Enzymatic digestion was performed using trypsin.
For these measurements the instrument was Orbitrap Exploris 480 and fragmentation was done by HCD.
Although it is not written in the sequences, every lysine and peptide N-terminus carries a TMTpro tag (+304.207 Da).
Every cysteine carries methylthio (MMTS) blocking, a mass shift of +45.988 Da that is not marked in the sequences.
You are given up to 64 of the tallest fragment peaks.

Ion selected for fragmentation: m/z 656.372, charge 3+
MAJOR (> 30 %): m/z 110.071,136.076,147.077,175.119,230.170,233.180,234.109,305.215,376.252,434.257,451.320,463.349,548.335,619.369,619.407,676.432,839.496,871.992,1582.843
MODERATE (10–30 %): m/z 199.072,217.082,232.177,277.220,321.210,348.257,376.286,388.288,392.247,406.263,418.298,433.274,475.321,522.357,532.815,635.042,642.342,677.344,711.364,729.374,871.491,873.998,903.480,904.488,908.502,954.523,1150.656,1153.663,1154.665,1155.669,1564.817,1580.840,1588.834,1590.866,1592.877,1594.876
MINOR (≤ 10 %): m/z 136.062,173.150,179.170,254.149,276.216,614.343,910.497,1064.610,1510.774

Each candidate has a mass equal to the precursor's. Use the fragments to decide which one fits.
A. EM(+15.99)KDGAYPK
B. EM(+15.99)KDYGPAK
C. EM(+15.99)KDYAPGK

Option: B; peptide: EM(+15.99)KDYGPAK. Count of matched b and y ions: 4 for A, 7 for B and 5 for C.

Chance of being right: 99%
Annotated peaks: imm. Y = 136.076; whole tag = 305.215; a1 = 406.263; b1 = 434.257; y1 = 451.320; y2 = 522.357; y3 = 619.407; p-CH4SO^3 = 635.042; y4 = 676.432; y5 = 839.496; y6 = 954.523